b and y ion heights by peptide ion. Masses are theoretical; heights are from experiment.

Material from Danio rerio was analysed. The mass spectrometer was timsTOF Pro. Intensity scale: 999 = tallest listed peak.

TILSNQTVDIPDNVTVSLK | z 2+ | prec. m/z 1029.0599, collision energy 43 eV
- 328.223|150 b3
- 347.229|520 y3
- 415.255|999 b4
- 446.297|274 y4
- 529.298|123 b5
- 547.345|534 y5
- 646.413|137 y6
- 657.357|985 b6
- 758.404|588 b7
- 760.456|370 y7
- 857.473|671 b8
- 972.500|301 b9
- 972.536|452 y9
- 1085.584|698 b10
- 1085.620|807 y10
- 1200.647|301 y11
- 1299.715|137 y12
- 1400.763|356 y13

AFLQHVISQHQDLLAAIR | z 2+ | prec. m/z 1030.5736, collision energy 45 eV
- 288.203|609 y2
- 359.240|999 y3
- 460.255|792 b4
- 543.361|792 y5
- 597.314|914 b5
- 656.445|767 y6
- 696.383|231 b6
- 771.472|500 y7
- 809.467|487 b7
- 896.499|110 b8
- 899.531|390 y8
- 1024.557|487 b9
- 1036.590|475 y9
- 1161.616|134 b10
- 1251.680|292 y11
- 1364.765|366 y12

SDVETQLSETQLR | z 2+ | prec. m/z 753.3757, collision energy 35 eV
- 203.066|621 b2
- 288.203|122 y2
- 302.135|742 b3
- 416.262|756 y3
- 431.177|283 b4
- 517.309|580 y4
- 532.225|999 b5
- 646.352|526 y5
- 660.284|270 b6
- 733.384|702 y6
- 773.368|162 b7
- 846.468|432 y7
- 860.400|297 b8
- 974.527|338 y8
- 1075.574|297 y9
- 1090.490|122 b10
- 1204.617|243 y10
- 1218.548|243 b11
- 1303.685|149 y11

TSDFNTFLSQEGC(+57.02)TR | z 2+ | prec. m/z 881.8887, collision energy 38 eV
- 304.114|854 b3
- 436.197|999 y3
- 451.182|182 b4
- 493.219|418 y4
- 565.225|708 b5
- 622.261|236 y5
- 666.273|818 b6
- 750.320|818 y6
- 813.341|527 b7
- 837.352|636 y7
- 950.436|164 y8
- 1097.504|436 y9
- 1198.552|327 y10
- 1312.595|926 y11

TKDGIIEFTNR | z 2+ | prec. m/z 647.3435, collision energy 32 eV
- 345.177|744 b3
- 515.282|999 b5
- 666.321|808 y5
- 779.405|872 y6
- 949.510|255 y8
- 1064.537|531 y9